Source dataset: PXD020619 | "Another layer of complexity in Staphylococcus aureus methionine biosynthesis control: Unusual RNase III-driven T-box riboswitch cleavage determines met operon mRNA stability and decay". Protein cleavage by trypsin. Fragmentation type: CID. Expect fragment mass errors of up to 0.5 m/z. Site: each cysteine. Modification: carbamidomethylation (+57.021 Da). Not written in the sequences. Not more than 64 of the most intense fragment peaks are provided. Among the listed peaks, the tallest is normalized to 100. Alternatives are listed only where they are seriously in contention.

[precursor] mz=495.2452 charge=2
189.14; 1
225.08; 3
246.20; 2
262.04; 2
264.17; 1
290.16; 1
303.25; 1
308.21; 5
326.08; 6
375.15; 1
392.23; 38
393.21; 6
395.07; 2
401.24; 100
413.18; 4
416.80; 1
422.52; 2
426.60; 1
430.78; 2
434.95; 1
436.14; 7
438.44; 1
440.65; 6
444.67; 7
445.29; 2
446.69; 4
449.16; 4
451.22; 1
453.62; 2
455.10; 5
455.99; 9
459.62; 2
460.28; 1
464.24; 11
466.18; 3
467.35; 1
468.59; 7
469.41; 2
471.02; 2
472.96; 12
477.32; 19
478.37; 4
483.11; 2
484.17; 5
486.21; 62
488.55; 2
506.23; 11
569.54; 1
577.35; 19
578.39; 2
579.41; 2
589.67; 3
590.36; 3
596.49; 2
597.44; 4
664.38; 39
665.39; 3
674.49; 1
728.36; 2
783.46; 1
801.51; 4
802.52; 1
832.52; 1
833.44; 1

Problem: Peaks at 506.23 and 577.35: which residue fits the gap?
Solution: Difference 71.12, in line with alanine (A) (residue mass 71.04).

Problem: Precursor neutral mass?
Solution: 988.476 Da = 2 × (m/z − 1.00728).

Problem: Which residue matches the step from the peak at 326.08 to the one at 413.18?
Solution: A difference of 87.10 is observed; it matches serine (S), residue mass 87.03.

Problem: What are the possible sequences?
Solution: TSHSAIMSR (almost certain, 99%)

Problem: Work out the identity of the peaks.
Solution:
| m/z | ion |
|---|---|
| 308.21 | b3-H2O |
| 326.08 | b3 |
| 392.23 | y7-H2O^2+ |
| 401.24 | y7^2+ |
| 413.18 | b4 |
| 466.18 | b5-H2O |
| 484.17 | b5 |
| 486.21 | parent-H2O^2+ |
| 506.23 | y4 |
| 577.35 | y5 |
| 578.39 | y5 iso1 |
| 597.44 | b6 |
| 664.38 | y6 |
| 665.39 | y6 iso1 |
| 801.51 | y7 |
| 802.52 | y7 iso1 |

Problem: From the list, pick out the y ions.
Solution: y4, y5, y6 and y7.

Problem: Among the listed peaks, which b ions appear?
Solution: b3, b4, b5 and b6.